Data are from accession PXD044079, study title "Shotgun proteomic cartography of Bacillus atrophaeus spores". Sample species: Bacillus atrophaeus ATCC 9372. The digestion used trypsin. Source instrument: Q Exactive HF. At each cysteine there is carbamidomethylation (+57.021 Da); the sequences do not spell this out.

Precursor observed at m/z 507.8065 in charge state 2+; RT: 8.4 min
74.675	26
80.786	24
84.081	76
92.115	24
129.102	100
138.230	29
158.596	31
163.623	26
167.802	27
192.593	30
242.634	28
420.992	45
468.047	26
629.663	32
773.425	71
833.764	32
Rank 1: KILNKNER
Certainty: 60%
Neutral mass: 1013.598 Da
Peak labels: 84.08 -> imm(K-NH3), 773.43 -> y6